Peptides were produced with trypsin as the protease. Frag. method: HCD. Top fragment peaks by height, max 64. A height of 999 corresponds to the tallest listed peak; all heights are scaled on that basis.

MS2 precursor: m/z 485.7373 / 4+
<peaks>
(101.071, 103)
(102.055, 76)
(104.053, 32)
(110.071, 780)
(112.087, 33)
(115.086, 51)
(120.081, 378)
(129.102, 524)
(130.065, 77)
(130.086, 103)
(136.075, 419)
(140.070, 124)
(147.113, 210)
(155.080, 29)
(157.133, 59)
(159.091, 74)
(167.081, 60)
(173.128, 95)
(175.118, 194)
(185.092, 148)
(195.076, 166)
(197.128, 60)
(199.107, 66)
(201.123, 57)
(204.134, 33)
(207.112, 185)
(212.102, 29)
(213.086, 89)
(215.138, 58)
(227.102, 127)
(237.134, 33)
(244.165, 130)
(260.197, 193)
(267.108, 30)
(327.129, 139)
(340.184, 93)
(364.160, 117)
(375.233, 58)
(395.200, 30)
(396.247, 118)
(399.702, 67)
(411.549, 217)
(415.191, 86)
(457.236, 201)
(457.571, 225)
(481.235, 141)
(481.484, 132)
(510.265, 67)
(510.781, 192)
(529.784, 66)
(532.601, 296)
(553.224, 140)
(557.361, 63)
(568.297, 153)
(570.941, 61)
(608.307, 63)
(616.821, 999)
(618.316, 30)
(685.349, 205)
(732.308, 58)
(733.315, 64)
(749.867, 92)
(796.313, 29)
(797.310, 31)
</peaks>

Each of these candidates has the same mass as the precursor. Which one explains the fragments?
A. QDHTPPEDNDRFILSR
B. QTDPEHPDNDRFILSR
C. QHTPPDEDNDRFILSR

B = QTDPEHPDNDRFILSR. The number of matched b and y ions is 5 for A, 12 for B and 5 for C.

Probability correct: 99%
Annotation:
616.821 → y10++
110.071 → immonium H
120.081 → immonium F
532.601 → y13+++
457.571 → y11+++ M+1
411.549 → y10+++
685.349 → y11++
457.236 → y11+++
175.118 → y1
510.781 → y8++
568.297 → y9++
481.235 → precursor-H2O++++
553.224 → b5-H2O
327.129 → b3-H2O
481.484 → precursor-NH3++++
227.102 → int. PE
396.247 → y6++
364.160 → int. PEH
101.071 → a1
173.128 → int. LS-CO
749.867 → y12++
213.086 → b2-NH3
102.055 → immonium E
399.702 → y13++++
199.107 → int. PE-CO
608.307 → y10-NH3++
570.941 → y14+++
375.233 → y3
201.123 → int. LS
112.087 → immonium R-NH3
267.108 → int. EH
212.102 → b2-H2O